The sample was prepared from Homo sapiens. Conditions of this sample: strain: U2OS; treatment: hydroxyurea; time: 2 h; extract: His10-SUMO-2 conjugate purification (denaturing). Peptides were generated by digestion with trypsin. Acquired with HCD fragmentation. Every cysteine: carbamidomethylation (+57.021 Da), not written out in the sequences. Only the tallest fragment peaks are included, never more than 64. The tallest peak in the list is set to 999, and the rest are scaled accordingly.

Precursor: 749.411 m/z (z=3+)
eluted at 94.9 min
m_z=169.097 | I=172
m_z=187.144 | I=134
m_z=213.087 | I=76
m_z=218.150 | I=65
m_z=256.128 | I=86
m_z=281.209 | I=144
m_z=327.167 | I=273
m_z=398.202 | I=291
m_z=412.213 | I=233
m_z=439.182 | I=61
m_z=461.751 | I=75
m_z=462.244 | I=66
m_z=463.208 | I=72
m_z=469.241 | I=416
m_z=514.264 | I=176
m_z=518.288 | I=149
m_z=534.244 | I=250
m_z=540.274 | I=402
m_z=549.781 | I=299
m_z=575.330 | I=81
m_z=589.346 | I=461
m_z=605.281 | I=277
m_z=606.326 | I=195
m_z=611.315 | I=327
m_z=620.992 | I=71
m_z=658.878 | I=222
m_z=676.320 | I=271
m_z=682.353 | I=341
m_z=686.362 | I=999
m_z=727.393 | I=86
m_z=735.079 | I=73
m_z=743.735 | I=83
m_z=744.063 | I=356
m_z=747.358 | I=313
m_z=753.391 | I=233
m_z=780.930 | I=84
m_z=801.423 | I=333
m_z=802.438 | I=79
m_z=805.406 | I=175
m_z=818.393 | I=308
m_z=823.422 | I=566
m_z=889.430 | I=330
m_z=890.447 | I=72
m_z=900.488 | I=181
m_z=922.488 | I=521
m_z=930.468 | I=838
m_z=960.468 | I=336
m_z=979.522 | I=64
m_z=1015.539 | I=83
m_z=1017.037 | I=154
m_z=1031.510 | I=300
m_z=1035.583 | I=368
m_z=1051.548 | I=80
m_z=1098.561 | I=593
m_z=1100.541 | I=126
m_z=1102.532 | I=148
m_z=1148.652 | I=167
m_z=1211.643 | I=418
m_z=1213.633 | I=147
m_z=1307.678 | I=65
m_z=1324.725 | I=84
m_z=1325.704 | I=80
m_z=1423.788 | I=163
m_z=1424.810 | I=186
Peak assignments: 169.10: internal-PA | 213.09: internal-PD | 218.15: y2 | 412.21: y7^2 | 439.18: internal-PDEP | 461.75: y8^2 | 514.26: b8^2 | 518.29: y9^2 | 549.78: b9^2 | 589.35: b4 | 606.33: b10^2 | 658.88: y12^2 | 686.36: y6 | 743.74: parent-17^3 | 780.93: b13^2 | 801.42: b6 | 823.42: y7 | 922.49: y8 | 930.47: b7 | 979.52: b16^2 | 1015.54: y18-17^2 | 1035.58: y9 | 1098.56: b9 | 1148.65: y10 | 1211.64: b10 | 1324.73: b11 | 1423.79: b12
Top candidate: (+43.01)-RYILPDEPAIIVHPNWAAK [0.99]
PTMs: carbamylation on the N-terminus; Explained intensity: 51%; Protein's organism: Homo sapiens; Measured neutral mass: 2245.211 Da